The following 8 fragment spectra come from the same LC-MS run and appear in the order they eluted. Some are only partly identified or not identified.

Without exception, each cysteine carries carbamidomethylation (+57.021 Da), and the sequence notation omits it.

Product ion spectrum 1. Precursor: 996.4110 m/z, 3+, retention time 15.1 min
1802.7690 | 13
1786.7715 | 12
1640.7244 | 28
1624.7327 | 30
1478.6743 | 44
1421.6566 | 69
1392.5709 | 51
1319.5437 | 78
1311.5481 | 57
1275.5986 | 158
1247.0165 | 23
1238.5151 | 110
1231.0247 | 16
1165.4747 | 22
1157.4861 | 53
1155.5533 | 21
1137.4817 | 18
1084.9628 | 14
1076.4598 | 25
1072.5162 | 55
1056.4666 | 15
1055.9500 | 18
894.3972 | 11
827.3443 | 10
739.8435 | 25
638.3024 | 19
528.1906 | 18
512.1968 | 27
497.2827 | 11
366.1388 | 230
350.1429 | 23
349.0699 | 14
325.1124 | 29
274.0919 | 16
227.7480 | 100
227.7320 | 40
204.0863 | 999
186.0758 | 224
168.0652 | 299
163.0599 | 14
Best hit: TLNCSGGHVK, glycosylated (about 1915 Da of glycan, composition uncertain) (90%)
Assigned peaks:
y5: 497.2827
b8: 827.3443
ox HexNAc-2H2O: 168.0652
ox HexNAc-H2O: 186.0758
ox HexNAc: 204.0863
ox HexHexNAc: 366.1388
ox HexHexNAcFuc: 512.1968
ox Hex2HexNAc: 528.1906
Y1^2: 638.3024
Y2^2: 739.8435
Y0: 1072.5162
Y1: 1275.5986
Y1+Fuc: 1421.6566
Y2: 1478.6743
Y2+Fuc: 1624.7327
Y3: 1640.7244
Y4: 1802.7690

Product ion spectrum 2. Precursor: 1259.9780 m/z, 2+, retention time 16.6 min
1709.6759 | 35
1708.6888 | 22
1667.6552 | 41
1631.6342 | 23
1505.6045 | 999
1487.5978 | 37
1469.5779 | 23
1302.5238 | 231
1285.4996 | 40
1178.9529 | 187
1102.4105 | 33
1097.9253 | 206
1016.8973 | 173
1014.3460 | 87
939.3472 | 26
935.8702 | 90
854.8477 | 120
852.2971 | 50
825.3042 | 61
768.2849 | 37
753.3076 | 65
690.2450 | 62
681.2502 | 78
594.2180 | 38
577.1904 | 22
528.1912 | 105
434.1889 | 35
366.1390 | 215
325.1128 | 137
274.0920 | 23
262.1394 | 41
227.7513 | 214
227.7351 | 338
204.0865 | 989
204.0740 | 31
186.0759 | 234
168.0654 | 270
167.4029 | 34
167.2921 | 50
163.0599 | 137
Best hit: VTYN[+1216.4229]GSSCGDDK (90%)
Assigned peaks:
y2: 262.1394
y4: 434.1889
y5: 594.2180
y6: 681.2502
y7: 768.2849
y8: 825.3042
y9: 939.3472
y10: 1102.4105
y5-NH3: 577.1904
ox HexNAc-2H2O: 168.0654
ox HexNAc-H2O: 186.0759
ox HexNAc: 204.0865
ox HexHexNAc: 366.1390
ox Hex2HexNAc: 528.1912
Y1^2: 753.3076
Y2^2: 854.8477
Y3^2: 935.8702
Y4^2: 1016.8973
Y5^2: 1097.9253
Y0: 1302.5238
Y1: 1505.6045
Y2: 1708.6888

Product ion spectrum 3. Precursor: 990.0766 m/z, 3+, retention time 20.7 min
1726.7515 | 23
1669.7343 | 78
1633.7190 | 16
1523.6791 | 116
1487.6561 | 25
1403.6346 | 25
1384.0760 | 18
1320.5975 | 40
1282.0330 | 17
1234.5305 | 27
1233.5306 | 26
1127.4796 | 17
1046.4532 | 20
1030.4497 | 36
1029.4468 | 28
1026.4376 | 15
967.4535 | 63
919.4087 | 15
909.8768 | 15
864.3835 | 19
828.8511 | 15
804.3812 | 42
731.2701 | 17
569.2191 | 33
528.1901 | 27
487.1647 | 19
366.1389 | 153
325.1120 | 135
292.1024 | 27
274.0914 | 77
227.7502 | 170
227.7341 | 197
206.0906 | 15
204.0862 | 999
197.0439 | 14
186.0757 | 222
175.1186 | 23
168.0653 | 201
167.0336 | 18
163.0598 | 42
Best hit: NSSIDSGEAEVGR with an N-glycan of about 1648 Da, composition not settled (90%)
Assigned peaks:
y1: 175.1186
y8: 804.3812
y9: 919.4087
ox HexNAc-2H2O: 168.0653
ox HexNAc-H2O: 186.0757
ox HexNAc: 204.0862
ox HexHexNAc: 366.1389
ox Hex2HexNAc: 528.1901
Y0: 1320.5975
Y1: 1523.6791
Y1+Fuc: 1669.7343
Y2: 1726.7515

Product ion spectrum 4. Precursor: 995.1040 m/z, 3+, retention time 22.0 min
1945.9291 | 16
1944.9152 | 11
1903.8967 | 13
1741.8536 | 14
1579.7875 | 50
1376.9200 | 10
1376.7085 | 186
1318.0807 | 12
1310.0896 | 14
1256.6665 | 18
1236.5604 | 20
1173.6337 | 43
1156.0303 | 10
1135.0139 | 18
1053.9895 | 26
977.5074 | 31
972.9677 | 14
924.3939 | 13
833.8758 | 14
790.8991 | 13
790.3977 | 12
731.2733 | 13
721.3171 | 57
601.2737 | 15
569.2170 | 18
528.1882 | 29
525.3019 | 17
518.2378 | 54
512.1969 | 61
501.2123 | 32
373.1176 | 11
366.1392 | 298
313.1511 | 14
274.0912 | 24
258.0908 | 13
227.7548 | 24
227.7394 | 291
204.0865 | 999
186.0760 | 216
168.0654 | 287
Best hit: unknown

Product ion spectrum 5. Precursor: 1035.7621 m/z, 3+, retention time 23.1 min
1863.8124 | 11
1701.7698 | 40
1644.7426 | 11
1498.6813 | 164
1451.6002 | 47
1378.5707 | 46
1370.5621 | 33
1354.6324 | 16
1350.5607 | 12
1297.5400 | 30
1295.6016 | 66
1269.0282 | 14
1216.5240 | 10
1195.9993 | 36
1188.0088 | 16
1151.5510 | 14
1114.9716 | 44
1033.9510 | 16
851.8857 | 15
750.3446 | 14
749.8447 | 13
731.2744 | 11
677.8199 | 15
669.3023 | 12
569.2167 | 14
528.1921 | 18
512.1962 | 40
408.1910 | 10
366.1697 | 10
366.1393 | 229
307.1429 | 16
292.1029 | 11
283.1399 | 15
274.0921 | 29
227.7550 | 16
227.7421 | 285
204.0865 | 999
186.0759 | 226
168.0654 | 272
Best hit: GSPGQTVNFTCK plus an N-glycan near 1810 Da; its composition is open (90%)
Assigned peaks:
y2: 307.1429
y3: 408.1910
y5: 669.3023
y10: 1151.5510
ox HexNAc-2H2O: 168.0654
ox HexNAc-H2O: 186.0759
ox HexNAc: 204.0865
ox HexHexNAc: 366.1393
ox HexHexNAcFuc: 512.1962
ox Hex2HexNAc: 528.1921
Y1^2: 749.8447
Y0: 1295.6016
Y1: 1498.6813
Y1+Fuc: 1644.7426
Y2: 1701.7698
Y3: 1863.8124
int(PGQ): 283.1399
Y1^2 M+1: 750.3446

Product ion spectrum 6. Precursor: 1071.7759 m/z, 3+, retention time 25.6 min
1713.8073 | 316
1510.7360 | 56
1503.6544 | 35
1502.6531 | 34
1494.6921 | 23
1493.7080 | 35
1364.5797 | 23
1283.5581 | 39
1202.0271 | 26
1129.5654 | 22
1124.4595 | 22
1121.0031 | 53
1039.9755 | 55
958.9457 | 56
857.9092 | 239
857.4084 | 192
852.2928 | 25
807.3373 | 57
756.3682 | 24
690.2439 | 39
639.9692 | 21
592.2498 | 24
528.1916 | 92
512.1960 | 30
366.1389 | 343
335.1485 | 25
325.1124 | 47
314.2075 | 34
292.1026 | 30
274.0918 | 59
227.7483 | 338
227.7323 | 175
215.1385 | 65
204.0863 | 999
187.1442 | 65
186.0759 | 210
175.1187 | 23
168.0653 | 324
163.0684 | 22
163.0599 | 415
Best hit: TIVYLNGSAQECR with an N-glycan of about 1703 Da, composition not settled (90%)
Assigned peaks:
y1: 175.1187
y2: 335.1485
y4: 592.2498
y7: 807.3373
b2: 215.1385
b3: 314.2075
a2: 187.1442
ox HexNAc-2H2O: 168.0653
ox HexNAc-H2O: 186.0759
ox HexNAc: 204.0863
ox HexHexNAc: 366.1389
ox Hex2HexNAc: 528.1916
Y1^2: 857.4084
Y2^2: 958.9457
Y3^2: 1039.9755
Y4^2: 1121.0031
Y5^2: 1202.0271
Y0: 1510.7360
Y1: 1713.8073
Y1^2 M+1: 857.9092

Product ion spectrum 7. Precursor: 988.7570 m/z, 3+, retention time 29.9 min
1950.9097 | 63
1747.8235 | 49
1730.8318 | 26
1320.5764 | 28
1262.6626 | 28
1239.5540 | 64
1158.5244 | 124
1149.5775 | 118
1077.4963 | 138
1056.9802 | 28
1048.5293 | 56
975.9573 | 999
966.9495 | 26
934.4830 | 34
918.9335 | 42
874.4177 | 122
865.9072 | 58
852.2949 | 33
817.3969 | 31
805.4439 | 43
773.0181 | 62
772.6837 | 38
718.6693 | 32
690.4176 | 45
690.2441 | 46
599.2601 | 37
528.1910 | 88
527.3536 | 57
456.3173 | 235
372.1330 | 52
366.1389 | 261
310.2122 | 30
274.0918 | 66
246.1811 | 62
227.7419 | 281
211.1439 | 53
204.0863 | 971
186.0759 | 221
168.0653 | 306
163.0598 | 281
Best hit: NPCNITNEDYAPLVK, glycosylated (about 1216 Da of glycan, composition uncertain) (90%)
Assigned peaks:
y2: 246.1811
y4: 456.3173
y5: 527.3536
y6: 690.4176
y7: 805.4439
y8: 934.4830
y9: 1048.5293
y10: 1149.5775
y11: 1262.6626
y14^2: 817.3969
b3: 372.1330
b5: 599.2601
ox HexNAc-2H2O: 168.0653
ox HexNAc-H2O: 186.0759
ox HexNAc: 204.0863
ox HexHexNAc: 366.1389
ox Hex2HexNAc: 528.1910
Y2^3: 718.6693
Y3^3: 772.6837
Y0^2: 874.4177
Y1^2: 975.9573
Y2^2: 1077.4963
Y3^2: 1158.5244
Y4^2: 1239.5540
Y5^2: 1320.5764
Y0: 1747.8235
Y1: 1950.9097
int(PL): 211.1439
int(PLV): 310.2122
Y3^3 M+1: 773.0181

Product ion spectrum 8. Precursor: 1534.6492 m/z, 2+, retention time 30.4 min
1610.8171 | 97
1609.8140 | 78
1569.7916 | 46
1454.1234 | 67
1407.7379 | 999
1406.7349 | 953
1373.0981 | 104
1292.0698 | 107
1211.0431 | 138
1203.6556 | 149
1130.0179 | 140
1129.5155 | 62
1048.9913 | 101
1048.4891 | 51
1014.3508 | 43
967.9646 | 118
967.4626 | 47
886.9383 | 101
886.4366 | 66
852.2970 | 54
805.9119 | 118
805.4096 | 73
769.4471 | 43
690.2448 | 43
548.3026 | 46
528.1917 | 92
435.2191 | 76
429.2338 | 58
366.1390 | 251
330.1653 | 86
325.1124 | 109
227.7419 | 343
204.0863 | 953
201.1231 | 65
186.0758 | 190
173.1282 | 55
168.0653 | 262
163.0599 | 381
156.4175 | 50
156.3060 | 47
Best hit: SLEVLN[+1864.6342]LSSNK (90%)
Assigned peaks:
y4: 435.2191
y5: 548.3026
b2: 201.1231
b3: 330.1653
b4: 429.2338
b7: 769.4471
a2: 173.1282
ox HexNAc-2H2O: 168.0653
ox HexNAc-H2O: 186.0758
ox HexNAc: 204.0863
ox HexHexNAc: 366.1390
ox Hex2HexNAc: 528.1917
Y2^2: 805.4096
Y3^2: 886.4366
Y4^2: 967.4626
Y5^2: 1048.4891
Y0: 1203.6556
Y1: 1406.7349
Y2: 1609.8140
Y2^2 M+1: 805.9119
Y3^2 M+1: 886.9383
Y5^2 M+1: 1048.9913
Y1 M+1: 1407.7379
Y2 M+1: 1610.8171

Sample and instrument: The protein sample was treated with trypsin for digestion. Ions fragmented via HCD.